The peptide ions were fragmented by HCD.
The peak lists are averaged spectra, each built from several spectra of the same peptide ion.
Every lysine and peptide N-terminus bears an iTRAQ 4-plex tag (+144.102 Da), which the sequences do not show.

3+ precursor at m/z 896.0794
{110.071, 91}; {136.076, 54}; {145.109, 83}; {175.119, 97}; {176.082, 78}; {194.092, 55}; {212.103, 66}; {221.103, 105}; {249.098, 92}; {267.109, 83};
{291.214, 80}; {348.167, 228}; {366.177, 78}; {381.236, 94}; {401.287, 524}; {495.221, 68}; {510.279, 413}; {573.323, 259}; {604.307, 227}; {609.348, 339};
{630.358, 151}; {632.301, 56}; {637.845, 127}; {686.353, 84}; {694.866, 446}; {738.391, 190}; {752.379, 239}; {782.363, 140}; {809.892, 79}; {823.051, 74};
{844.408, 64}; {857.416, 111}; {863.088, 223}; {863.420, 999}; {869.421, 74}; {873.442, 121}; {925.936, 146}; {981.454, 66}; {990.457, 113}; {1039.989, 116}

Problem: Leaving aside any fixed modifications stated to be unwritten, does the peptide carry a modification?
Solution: Yes, the peptide has phosphorylation on S7.

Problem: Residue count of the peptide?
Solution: Residues: 19.

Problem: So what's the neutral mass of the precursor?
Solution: (m/z − 1.00728) × 3 = 2685.216 Da.

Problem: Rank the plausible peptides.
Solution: VHEVEYS[Phospho]DDNEKNENDIIR
Match confidence: near certain, 99%

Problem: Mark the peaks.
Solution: 110.07 is immonium H | 136.08 is immonium Y | 145.11 is whole tag | 175.12 is y1 | 249.10 is internal HE-18 | 267.11 is internal HE | 348.17 is internal HEV-18 | 366.18 is internal HEV | 381.24 is b2 | 401.29 is y3 | 495.22 is internal HEVE | 510.28 is b3 | 573.32 is y8^2+ | 609.35 is b4 | 630.36 is y5 | 637.85 is y9^2+ | 686.35 is y10-17^2+ | 694.87 is y10^2+ | 738.39 is b5 | 752.38 is y11^2+ | 809.89 is y12^2+ | 844.41 is y13-98^2+ | 863.42 is prec-98^3+ | 873.44 is y7 | 925.94 is y14-98^2+ | 990.46 is y15-98^2+ | 1039.99 is y16-98^2+

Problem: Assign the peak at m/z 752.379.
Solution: Assignment for m/z 752.379: y11^2+, i.e. the last 11 residues (DNEKNENDIIR), charge 2+.

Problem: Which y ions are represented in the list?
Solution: y1, y3, y5, y7, y8, y9, y10, y11 and y12.

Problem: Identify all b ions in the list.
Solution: b2, b3, b4 and b5.